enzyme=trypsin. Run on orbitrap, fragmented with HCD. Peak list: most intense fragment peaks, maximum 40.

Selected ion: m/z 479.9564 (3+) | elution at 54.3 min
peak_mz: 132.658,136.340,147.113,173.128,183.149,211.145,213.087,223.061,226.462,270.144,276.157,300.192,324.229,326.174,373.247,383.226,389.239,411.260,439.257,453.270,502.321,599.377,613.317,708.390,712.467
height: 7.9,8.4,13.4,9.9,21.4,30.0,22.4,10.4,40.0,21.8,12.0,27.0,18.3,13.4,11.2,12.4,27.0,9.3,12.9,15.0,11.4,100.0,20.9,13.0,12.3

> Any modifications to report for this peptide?
No, none.

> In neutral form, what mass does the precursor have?
1436.847 Da. Working: subtract the proton mass 1.00728 from the m/z, then multiply by 3.

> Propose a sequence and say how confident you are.
ISSLPDLLPLLEK (very strong, 99%)

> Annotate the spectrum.
| m/z | ion |
|---|---|
| 147.113 | y1 |
| 276.157 | y2 |
| 389.239 | y3 |
| 502.321 | y4 |
| 599.377 | y5 |
| 300.192 | y5++ |
| 712.467 | y6 |
| 613.317 | b6 |
| 270.144 | b3-H2O |
| 383.226 | b4-H2O |
| 708.390 | b7-H2O |
| 173.128 | a2 |
| 183.149 | internal-LP-CO |
| 211.145 | internal-LP |
| 213.087 | internal-PD |
| 324.229 | internal-LLP |
| 326.174 | internal-LPD |
| 439.257 | internal-LPDL |
| 453.270 | internal-PLLE |

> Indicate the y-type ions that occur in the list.
y1, y2, y3, y4, y5 and y6.